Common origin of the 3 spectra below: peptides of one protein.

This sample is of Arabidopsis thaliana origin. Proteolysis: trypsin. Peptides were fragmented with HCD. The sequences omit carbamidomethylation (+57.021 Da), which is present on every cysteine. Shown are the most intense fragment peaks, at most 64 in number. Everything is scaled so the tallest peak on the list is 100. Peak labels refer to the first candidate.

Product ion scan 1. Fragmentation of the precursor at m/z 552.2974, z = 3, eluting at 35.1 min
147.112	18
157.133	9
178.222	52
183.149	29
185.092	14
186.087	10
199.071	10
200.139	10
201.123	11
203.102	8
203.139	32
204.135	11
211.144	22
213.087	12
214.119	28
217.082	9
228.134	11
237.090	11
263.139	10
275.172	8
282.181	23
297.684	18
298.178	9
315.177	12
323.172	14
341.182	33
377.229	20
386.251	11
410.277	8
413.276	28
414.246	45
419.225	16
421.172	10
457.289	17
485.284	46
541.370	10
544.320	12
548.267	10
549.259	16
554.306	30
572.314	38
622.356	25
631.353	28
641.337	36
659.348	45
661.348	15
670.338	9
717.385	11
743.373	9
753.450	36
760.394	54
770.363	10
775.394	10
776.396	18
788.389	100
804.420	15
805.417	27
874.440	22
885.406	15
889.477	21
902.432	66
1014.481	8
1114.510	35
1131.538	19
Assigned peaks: 203.139 y2 +AL; 413.276 y4 +PI; 541.370 y5 +K; 753.450 y7 +PD; 377.229 y7++; 315.177 b3 +RSA; 414.246 b4 +V; 485.284 b5 +A; 572.314 b6 +S; 659.348 b7 +S; 788.389 b8 +E; 902.432 b9 +N; 1114.510 b11 +PD; 670.338 b13++ +KP; 554.306 b6-H2O; 641.337 b7-H2O; 885.406 b9-NH3; 386.251 a4; 457.289 a5; 544.320 a6; 631.353 a7; 760.394 a8; 874.440 a9; 183.149 internal PI-CO; 185.092 internal PD-CO; 199.071 internal SE-H2O; 211.144 internal PI; 213.087 internal PD; 217.082 internal SE; 282.181 internal PIA; 341.182 internal PDK; 410.277 internal KPIA; 622.356 internal PDKPIA
Top candidate: RSAVASSENPDKPIAL - near certain, 99%

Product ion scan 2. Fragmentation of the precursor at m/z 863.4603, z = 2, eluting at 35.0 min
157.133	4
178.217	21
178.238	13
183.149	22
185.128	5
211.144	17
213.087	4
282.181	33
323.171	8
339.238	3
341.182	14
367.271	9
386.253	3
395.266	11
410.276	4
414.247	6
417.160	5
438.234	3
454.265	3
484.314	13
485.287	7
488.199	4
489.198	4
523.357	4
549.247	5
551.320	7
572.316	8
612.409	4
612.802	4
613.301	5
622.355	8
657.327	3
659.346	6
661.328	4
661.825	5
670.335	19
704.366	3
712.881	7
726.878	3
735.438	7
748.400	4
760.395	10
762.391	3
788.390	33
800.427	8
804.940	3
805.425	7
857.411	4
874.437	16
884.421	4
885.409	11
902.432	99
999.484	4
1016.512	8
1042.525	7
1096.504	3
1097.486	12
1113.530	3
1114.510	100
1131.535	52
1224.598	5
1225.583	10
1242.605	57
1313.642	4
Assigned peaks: 484.314 y5; 612.409 y6 +K; 414.247 b4; 485.287 b5 +A; 572.316 b6 +S; 659.346 b7 +S; 788.390 b8 +E; 902.432 b9 +N; 999.484 b10 +P; 1114.510 b11 +D; 1242.605 b12 +K; 670.335 b13++ +P; 726.878 b14++ +I; 762.391 b15++ +A; 185.128 y2-H2O; 884.421 b9-H2O; 885.409 b9-NH3; 1096.504 b11-H2O; 1097.486 b11-NH3; 549.247 b11-NH3++; 1224.598 b12-H2O; 1225.583 b12-NH3; 612.802 b12-H2O++; 613.301 b12-NH3++; 661.328 b13-H2O++; 661.825 b13-NH3++; 386.253 a4; 760.395 a8; 874.437 a9; 183.149 internal PI-CO; 211.144 internal PI; 213.087 internal PD; 282.181 internal PIA; 339.238 internal KPI; 341.182 internal PDK; 395.266 internal PIAL; 410.276 internal KPIA; 438.234 internal PDKP; 454.265 internal DKPI; 551.320 internal PDKPI; 622.355 internal PDKPIA
Top candidate: RSAVASSENPDKPIALA - near certain, 99%

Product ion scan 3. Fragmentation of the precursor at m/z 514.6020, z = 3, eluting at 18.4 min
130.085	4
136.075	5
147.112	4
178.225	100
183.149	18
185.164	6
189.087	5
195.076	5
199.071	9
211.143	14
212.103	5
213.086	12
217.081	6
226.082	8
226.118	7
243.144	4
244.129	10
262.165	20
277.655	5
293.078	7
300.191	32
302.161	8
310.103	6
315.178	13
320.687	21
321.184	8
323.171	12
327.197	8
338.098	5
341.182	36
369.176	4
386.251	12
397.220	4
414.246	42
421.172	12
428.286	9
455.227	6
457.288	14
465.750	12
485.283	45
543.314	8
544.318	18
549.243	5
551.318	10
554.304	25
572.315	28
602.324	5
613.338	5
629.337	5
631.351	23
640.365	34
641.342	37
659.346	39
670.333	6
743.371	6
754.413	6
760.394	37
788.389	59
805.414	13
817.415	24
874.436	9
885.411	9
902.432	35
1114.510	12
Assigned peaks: 300.191 y3 +PIA; 428.286 y4 +K; 543.314 y5 +D; 640.365 y6 +P; 320.687 y6++; 754.413 y7 +N; 315.178 b3 +RSA; 414.246 b4 +V; 485.283 b5 +A; 243.144 b5++; 572.315 b6 +S; 659.346 b7 +S; 788.389 b8 +E; 902.432 b9 +N; 1114.510 b11 +PD; 670.333 b13++ +KP; 397.220 b4-NH3; 554.304 b6-H2O; 277.655 b6-H2O++; 641.342 b7-H2O; 885.411 b9-NH3; 549.243 b11-NH3++; 386.251 a4; 457.288 a5; 544.318 a6; 631.351 a7; 760.394 a8; 874.436 a9; 183.149 internal PI-CO; 189.087 internal SE-CO; 199.071 internal SE-H2O; 211.143 internal PI; 212.103 internal NP; 213.086 internal PD; 217.081 internal SE; 244.129 internal DK; 341.182 internal PDK; 455.227 internal NPDK; 551.318 internal PDKPI
Top candidate: RSAVASSENPDKPIA - near certain, 99%

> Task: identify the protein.
Coiled-coil domain-containing protein 86 (At2g31410, Q9SIC8).

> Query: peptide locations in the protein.
RSAVASSENPDKPIA (51-65), RSAVASSENPDKPIAL (51-66), RSAVASSENPDKPIALA (51-67).

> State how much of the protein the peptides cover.
17 of 199 amino acid residues (9%).